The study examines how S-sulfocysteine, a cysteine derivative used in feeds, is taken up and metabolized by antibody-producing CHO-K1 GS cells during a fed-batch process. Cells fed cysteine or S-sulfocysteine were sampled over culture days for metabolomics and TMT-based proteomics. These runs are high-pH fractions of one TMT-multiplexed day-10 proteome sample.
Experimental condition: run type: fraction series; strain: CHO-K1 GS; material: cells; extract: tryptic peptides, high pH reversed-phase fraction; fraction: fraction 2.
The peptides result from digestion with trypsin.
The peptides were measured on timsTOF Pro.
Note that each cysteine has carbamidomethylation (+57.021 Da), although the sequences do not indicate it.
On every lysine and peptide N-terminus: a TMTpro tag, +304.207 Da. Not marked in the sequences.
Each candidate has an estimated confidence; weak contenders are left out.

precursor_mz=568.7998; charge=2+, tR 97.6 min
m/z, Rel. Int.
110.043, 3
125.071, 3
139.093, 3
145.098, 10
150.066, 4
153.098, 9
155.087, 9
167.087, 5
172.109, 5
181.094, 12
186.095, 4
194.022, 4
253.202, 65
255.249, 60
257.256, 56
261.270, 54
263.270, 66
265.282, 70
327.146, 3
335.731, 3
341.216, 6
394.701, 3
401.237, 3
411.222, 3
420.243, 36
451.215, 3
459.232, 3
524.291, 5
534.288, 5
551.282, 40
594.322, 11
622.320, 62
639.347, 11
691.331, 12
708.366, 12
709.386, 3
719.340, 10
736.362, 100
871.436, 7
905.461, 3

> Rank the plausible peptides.
* DMANPTAL - 90%

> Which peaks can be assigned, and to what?
401.237 -> y4, 420.243 -> b1, 551.282 -> b2, 622.320 -> b3, 736.362 -> b4, 719.340 -> b4-NH3, 594.322 -> a3, 708.366 -> a4

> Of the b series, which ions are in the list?
b1, b2, b3 and b4.